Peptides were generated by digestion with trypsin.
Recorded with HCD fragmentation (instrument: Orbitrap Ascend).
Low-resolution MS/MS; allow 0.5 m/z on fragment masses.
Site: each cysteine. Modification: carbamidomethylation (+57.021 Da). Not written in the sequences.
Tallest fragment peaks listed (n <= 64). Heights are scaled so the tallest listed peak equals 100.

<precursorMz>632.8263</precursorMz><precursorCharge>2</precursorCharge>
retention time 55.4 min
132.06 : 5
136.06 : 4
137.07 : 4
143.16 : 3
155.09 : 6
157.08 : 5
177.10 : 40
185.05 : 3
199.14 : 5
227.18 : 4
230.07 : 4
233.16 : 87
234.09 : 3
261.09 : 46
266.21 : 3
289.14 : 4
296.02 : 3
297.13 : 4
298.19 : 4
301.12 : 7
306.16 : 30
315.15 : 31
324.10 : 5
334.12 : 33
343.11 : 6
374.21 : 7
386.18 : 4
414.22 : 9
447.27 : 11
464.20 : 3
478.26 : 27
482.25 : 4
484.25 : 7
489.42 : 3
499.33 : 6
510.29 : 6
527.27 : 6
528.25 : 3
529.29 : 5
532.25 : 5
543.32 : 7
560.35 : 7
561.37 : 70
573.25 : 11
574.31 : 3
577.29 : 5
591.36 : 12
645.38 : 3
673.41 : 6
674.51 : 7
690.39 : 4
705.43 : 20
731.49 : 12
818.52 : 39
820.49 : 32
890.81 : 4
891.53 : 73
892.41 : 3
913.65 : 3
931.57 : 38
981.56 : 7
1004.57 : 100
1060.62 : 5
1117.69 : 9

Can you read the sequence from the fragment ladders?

The precursor appears at m/z 632.8263 with charge 2+; its neutral mass is 1263.638 Da.

With water plus a proton (19.018) as the starting point, the y ladder from the C-terminus reads:
y 155.09: +136.07 = an unassigned stretch
y 315.15: +160.06 = C(+57.02)
y 478.26: +163.11 = Y
y 591.36: +113.10 = L/I
y 705.43: +114.07 = N
y 820.49: +115.06 = D
y 891.53: +71.04 = A
y 1004.57: +113.04 = L/I
y 1117.69: +113.12 = L/I
What is left from the last y ion to MH+: 146.96 = F

Take a proton (1.007) as the start and read the b series from the N-terminus:
b2 261.09: +260.08 = a gap, perhaps E + M, or F + L/I, or L/I + M(+15.99), or P + Y
b3 374.21: +113.12 = L/I
b 560.35: +186.14 = a gap, perhaps W, or A + D, or E + G, or S + V
b 674.51: +114.16 = N

The steps fix FLLADNLYC<136.07>, where a mass stands for residues that they leave open. L = Leu or Ile.

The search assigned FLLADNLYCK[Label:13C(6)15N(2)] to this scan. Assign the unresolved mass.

K[Label:13C(6)15N(2)] accounts for the 136.07 gap (calc. 136.109).
Whole peptide: calculated 1263.641 Da, measured 1263.638.

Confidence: almost certain
Explained peaks: y8 at 1004.57, a2 at 233.16, y7 at 891.53, b2 at 261.09, y6 at 820.49, y2 at 315.15, y3 at 478.26, y5 at 705.43, y4 at 591.36, y4-H2O at 573.25, y9 at 1117.69, b3 at 374.21, b6 at 674.51, b5 at 560.35, y1 at 155.09, imm(Y) at 136.06, y2-NH3 at 298.19, y2-H2O at 297.13, y7 M+1 at 892.41